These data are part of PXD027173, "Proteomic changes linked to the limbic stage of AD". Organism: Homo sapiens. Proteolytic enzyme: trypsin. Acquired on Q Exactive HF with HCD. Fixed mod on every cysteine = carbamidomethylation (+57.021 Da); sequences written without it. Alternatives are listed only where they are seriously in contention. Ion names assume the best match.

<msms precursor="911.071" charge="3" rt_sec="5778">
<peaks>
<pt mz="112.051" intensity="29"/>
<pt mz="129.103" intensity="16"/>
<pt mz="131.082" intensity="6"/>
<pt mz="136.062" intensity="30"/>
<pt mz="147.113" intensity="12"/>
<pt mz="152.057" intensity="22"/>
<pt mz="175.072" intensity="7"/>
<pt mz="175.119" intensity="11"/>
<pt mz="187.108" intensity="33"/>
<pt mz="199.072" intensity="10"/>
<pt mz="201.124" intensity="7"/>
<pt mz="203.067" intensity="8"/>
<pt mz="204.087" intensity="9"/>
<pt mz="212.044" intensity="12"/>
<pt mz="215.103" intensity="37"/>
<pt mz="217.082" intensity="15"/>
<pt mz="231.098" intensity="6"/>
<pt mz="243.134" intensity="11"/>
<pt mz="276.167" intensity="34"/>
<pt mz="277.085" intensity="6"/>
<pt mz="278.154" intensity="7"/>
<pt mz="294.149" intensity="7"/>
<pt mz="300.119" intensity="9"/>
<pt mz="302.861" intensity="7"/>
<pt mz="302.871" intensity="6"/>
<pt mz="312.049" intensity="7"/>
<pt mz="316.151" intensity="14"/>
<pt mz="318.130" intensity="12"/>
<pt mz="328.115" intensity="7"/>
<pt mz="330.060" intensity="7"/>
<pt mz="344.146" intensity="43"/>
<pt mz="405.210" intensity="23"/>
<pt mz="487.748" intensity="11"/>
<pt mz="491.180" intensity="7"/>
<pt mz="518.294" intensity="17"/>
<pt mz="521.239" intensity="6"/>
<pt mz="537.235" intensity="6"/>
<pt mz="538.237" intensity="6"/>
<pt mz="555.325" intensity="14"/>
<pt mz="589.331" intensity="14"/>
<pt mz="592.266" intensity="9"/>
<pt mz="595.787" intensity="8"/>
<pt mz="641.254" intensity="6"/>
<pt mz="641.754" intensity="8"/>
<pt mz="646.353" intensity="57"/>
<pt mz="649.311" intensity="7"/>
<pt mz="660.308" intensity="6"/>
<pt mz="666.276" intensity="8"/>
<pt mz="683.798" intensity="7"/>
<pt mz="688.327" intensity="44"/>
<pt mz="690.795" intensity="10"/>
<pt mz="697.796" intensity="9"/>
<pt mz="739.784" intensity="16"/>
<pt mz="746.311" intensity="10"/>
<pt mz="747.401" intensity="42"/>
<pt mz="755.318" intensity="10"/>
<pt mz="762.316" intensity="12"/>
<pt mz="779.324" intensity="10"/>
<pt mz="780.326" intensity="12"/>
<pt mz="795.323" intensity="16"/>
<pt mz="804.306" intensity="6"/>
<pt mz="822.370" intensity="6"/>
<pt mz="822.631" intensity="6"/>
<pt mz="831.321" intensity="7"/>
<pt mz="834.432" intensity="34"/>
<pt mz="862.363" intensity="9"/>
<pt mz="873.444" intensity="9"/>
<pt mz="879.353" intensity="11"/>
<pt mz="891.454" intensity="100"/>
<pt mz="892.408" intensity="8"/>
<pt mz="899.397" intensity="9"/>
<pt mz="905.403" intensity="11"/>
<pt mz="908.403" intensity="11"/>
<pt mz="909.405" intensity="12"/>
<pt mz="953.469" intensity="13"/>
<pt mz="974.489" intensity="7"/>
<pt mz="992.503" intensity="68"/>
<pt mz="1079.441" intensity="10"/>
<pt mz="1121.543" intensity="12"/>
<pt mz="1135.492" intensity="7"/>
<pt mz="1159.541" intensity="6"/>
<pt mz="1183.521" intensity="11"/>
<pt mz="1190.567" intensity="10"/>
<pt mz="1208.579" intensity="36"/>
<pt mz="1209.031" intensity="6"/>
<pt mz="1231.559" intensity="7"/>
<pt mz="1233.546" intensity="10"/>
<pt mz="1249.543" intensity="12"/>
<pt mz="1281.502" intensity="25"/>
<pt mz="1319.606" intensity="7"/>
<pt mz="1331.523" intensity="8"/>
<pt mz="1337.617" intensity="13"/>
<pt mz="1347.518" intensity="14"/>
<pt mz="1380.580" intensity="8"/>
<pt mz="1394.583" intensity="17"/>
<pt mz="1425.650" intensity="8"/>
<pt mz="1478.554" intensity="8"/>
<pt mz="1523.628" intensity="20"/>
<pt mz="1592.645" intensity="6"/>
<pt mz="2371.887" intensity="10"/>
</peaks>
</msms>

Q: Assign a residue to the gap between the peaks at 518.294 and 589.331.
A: A residue mass of 71.037, that of alanine (A), matches the observed gap of 71.037.

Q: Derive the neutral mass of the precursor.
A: 2730.191 Da, found by subtracting 1.00728 from the m/z and multiplying the difference by 3.

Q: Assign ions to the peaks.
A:
- a2+, 175.072
- y1+, 175.119
- int VD-CO, 187.108
- int SE-H2O, 199.072
- int IS, 201.124
- b2+, 203.067
- int VD, 215.103
- int SE, 217.082
- int ET, 231.098
- int IE, 243.134
- y2+, 276.167
- int SET-H2O, 300.119
- b3+, 316.151
- int SET, 318.130
- int DDI, 344.146
- y3+, 405.210
- y10-H2O++, 487.748
- y4+, 518.294
- y5+, 589.331
- b11-H3PO4++, 592.266
- y12-H2O++, 595.787
- b11++, 641.254
- b11++ M+1, 641.754
- y6+, 646.353
- y13-H2O++, 660.308
- b6+, 688.327
- b12++, 697.796
- y7+, 747.401
- b13++, 762.316
- y8+, 834.432
- y9-H2O+, 873.444
- y9+, 891.454
- precursor-NH3+++, 905.403
- b9-H3PO4+, 953.469
- y10-H2O+, 974.489
- y10+, 992.503
- y11+, 1121.543
- y22-H3PO4++, 1159.541
- b11-H3PO4+, 1183.521
- y12-H2O+, 1190.567
- y12+, 1208.579
- b11+, 1281.502
- y13-H2O+, 1319.606
- y13+, 1337.617
- b12+, 1394.583
- b13-H3PO4+, 1425.650
- b13+, 1523.628
- b14-H2O+, 1592.645

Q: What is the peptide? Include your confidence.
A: SDISERPS[Phospho]VDDIESETGSTGALETR
Est. probability: 0.98

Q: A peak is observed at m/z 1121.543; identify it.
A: Identity of m/z 1121.543: y11+ - the last 11 residues (ETGSTGALETR), charge 1+.